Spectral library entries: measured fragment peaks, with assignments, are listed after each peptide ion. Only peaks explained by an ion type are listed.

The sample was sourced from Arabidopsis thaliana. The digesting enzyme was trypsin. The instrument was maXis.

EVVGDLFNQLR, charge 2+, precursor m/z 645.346
(229.120,15.52) <b2>
(272.125,10.66) <VGD internal>
(288.203,14.32) <y2>
(416.260,8.14) <y3>
(530.306,26.46) <y4>
(636.334,6.56) <prec-H2O²⁺>
(660.343,8.29) <y5-NH3>
(677.373,50.10) <y5>
(773.433,6.61) <y6-NH3>
(790.455,69.78) <y6>
(905.489,27.95) <y7>
(945.478,7.86) <y8-NH3>
(962.504,100.00) <y8>
(1061.574,37.43) <y9>
Probability: 99%

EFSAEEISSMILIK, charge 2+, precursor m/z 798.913
(249.122,23.83) <a2>
(260.195,3.90) <y2>
(277.121,18.82) <b2>
(288.118,9.11) <SAE internal>
(330.127,8.09) <AEE internal>
(346.138,30.52) <b3-H2O>
(373.280,20.26) <y3>
(419.198,9.29) <ISSM internal>
(435.189,7.51) <b4>
(546.214,18.03) <b5-H2O>
(564.230,9.96) <b5>
(617.402,4.70) <y5>
(675.262,17.71) <b6-H2O>
(704.437,16.93) <y6>
(791.469,100.00) <y7>
(806.356,5.87) <b7>
(904.552,68.12) <y8>
(1033.595,53.47) <y9>
(1144.624,8.45) <y10-H2O>
(1162.636,60.21) <y10>
(1233.681,7.07) <y11>
(1302.692,5.58) <y12-H2O>
(1320.707,51.71) <y12>
Probability: 99%